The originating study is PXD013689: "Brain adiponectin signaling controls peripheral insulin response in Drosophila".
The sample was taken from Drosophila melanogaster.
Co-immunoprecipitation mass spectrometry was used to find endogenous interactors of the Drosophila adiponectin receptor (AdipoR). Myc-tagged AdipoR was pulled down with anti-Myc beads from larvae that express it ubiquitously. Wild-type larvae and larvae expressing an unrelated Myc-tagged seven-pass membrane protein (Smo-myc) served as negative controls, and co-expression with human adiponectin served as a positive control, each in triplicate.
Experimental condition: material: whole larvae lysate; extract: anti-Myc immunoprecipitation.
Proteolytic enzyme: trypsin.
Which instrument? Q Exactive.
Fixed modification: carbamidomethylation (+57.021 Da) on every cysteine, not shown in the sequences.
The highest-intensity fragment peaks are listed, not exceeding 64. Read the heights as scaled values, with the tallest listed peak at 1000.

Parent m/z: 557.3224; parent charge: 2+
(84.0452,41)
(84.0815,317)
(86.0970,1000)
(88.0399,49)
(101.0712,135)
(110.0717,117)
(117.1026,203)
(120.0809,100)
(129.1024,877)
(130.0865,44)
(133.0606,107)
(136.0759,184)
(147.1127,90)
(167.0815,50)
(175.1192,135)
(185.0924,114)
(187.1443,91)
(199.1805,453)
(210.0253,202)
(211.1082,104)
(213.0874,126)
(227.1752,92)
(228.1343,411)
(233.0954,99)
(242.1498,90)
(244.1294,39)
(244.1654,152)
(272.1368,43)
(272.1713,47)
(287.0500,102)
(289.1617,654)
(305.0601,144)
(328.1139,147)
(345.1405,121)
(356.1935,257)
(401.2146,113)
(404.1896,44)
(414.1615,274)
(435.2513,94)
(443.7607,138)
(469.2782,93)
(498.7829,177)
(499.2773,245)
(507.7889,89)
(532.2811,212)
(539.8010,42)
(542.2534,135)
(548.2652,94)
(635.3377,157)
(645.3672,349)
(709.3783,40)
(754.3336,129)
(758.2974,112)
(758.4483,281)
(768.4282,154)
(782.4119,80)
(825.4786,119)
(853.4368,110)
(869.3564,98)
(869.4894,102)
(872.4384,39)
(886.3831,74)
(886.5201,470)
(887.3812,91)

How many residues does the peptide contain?
It contains 9 residues.

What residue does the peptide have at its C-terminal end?
R, that is, arginine.

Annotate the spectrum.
{"Q-NH3 immonium": 84.05, "K-NH3 immonium": 84.08, "L/I immonium": 86.10, "D immonium": 88.04, "Q immonium": 101.07, "y1+": 175.12, "int. LI-CO": 199.18, "b2-NH3+": 211.11, "int. LI": 227.18, "b2+": 228.13, "int. QL": 242.15, "int. KD": 244.13, "y2-NH3+": 272.14, "y2+": 289.16, "b3+": 356.19, "y3+": 404.19, "y7-NH3++": 435.25, "y7++": 443.76, "b4+": 469.28, "y8-H2O++": 498.78, "y8-NH3++": 499.28, "y8++": 507.79, "y4+": 532.28, "y5+": 645.37, "y6+": 758.45, "b7+": 825.48, "y7-NH3+": 869.49, "y7+": 886.52}

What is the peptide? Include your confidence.
VQQLIKDNR 0.99

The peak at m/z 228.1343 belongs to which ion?
You are looking at b2+ at m/z 228.1343, which corresponds to the first 2 residues (VQ), charge 1+.

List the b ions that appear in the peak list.
b2, b3, b4 and b7.